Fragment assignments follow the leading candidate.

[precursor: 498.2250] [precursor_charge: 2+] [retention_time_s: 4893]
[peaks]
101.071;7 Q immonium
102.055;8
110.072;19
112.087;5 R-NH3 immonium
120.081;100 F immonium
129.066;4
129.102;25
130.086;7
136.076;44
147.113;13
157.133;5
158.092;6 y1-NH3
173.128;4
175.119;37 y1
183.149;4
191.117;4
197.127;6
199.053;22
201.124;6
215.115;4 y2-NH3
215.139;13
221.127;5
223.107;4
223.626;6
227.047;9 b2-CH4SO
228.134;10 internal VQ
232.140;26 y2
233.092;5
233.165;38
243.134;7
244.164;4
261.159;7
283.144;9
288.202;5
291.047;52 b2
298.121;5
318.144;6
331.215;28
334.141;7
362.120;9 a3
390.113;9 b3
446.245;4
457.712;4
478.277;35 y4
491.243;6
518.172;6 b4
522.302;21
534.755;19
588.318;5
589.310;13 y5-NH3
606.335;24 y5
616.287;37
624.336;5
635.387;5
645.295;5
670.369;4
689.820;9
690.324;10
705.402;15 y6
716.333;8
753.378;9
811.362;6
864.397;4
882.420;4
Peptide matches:
1. C[+39.9949]M[+15.9949]VQFVGR (prob. 90%)
PTMs: cyclised carbamidomethylation on C1 and oxidation on M2 | Calculated monoisotopic mass: 994.4365 Da | Explained intensity: 43% | Protein: Mitochondrial carrier homolog 1 (Mtch1, Q791T5) | Residues: 222-229 | Species: Mus musculus | Neutral mass: 994.435 Da | Order not shown by the fragments: C1-M2, F5-V6

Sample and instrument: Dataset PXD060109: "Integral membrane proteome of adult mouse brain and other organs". Source species: Mus musculus. Experimental condition: genotype: wild type; material: lung; extract: integral membrane fraction (carbonate-extracted); time: adult. Protease used: trypsin.